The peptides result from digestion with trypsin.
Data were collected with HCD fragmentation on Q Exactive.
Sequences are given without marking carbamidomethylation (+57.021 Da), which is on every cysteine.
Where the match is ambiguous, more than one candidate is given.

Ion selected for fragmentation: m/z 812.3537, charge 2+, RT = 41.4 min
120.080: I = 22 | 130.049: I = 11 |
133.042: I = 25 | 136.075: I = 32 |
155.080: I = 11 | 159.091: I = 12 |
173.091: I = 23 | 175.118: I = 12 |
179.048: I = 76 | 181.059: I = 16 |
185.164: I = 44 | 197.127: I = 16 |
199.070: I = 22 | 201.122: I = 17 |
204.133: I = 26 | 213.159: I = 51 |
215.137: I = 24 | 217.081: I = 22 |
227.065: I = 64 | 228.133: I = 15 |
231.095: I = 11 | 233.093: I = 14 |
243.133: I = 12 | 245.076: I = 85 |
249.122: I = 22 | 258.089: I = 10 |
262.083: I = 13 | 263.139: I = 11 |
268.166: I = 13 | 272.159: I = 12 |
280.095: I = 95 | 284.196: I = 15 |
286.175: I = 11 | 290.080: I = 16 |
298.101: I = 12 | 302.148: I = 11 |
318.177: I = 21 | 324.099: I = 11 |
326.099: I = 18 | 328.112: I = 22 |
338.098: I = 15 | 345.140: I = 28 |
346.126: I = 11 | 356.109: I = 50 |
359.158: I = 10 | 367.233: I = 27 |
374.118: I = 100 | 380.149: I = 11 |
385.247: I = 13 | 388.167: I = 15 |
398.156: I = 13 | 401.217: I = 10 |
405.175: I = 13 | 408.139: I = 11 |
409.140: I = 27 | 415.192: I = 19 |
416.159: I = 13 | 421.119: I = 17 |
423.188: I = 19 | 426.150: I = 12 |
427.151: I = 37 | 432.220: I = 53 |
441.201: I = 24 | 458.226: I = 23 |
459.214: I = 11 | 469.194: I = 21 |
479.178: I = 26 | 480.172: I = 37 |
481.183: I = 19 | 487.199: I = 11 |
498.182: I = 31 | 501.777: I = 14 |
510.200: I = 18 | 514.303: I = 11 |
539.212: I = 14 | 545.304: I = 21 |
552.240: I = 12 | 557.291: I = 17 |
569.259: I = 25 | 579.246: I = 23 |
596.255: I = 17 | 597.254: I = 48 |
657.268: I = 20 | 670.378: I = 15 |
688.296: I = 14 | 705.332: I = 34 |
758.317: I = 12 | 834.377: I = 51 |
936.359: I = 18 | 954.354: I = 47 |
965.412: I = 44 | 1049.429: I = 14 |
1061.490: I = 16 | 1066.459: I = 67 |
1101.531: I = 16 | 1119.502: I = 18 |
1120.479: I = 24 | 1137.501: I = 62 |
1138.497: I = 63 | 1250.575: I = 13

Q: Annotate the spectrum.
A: 204.13: y2; 318.18: y3; 432.22: y4; 545.30: y5; 705.33: y6; 834.38: y7; 965.41: y8; 1066.46: y9; 1137.50: y10; 569.26: y10²⁺; 1250.58: y11; 245.08: b2; 374.12: b3; 487.20: b4; 415.19: y4-NH3; 688.30: y6-NH3; 1049.43: y9-NH3; 1119.50: y10-H2O; 1120.48: y10-NH3; 227.07: b2-H2O; 356.11: b3-H2O; 469.19: b4-H2O; 217.08: a2; 346.13: a3; 268.17: internal-IAT-H2O; 286.18: internal-IAT; 388.17: internal-CIN; 421.12: internal-MEC; 133.04: immonium C(cam); 1138.50: y10+i

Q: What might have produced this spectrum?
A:
* EDEIATMECINNGK - 99%

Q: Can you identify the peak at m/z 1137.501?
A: The ion y10 accounts for m/z 1137.501: the last 10 residues (ATMECINNGK), charge 1+.

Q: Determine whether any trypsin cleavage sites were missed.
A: Missed cleavages: none.